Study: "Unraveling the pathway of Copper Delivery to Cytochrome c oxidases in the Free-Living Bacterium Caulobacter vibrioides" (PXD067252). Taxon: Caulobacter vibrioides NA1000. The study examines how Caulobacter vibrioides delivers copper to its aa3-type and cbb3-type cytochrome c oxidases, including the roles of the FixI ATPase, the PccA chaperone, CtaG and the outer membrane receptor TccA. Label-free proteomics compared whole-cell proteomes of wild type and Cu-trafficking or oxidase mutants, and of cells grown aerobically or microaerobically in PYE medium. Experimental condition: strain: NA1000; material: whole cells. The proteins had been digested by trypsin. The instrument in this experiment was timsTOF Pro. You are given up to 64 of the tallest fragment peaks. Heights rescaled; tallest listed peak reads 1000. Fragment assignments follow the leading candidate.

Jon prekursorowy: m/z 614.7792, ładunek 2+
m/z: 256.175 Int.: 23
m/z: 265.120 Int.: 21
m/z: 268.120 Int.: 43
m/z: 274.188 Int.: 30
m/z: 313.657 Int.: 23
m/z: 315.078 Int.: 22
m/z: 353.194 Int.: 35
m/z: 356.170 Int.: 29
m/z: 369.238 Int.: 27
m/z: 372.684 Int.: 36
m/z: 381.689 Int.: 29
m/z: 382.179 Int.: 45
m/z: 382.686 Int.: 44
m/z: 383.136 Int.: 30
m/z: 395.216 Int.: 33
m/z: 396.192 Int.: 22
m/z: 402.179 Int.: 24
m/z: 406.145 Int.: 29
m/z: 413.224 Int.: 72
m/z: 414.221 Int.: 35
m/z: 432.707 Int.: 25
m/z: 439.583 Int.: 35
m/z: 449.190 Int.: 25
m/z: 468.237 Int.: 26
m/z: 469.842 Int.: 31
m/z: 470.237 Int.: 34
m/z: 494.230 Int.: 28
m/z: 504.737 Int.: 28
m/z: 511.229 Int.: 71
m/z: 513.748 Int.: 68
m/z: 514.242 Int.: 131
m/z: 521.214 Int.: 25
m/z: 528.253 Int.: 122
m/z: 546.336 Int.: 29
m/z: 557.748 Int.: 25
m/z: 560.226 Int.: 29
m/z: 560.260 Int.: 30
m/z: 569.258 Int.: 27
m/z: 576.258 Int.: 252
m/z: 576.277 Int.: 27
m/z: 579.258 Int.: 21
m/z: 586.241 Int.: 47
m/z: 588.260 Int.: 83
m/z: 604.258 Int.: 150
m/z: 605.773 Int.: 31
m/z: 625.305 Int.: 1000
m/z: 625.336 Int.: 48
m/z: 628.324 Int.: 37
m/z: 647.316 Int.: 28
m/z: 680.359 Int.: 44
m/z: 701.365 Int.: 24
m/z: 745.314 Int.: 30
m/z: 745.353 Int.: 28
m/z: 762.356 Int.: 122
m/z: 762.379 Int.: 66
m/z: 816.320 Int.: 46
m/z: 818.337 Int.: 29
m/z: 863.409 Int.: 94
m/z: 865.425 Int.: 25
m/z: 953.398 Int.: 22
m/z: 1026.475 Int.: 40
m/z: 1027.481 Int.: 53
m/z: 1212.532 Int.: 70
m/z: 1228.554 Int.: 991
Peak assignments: 413.224 y3, 528.253 y4, 625.305 y5, 762.356 y6, 381.689 y6^2, 863.409 y7, 1026.475 y8, 513.748 y8^2, 579.258 y9^2, 604.258 b5, 816.320 b7, 953.398 b8, 395.216 y3-18, 396.192 y3-17, 511.229 y4-17, 372.684 y6-18^2, 504.737 y8-18^2, 449.190 b4-18, 586.241 b5-18, 576.258 a5, 605.773 parent-18^2, 1228.554 parent, 265.120 int YT, 402.179 int YTH
Proposed sequence: AMYTHPDHTR (0.99)
Formula: C52H77N17O16S
Monoisotopic mass: 1227.5455 Da
Precursor mass error: -1.3 ppm
Explained intensity: 69%
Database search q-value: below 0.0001
Taxon: Caulobacter vibrioides
Measured neutral mass: 1227.544 Da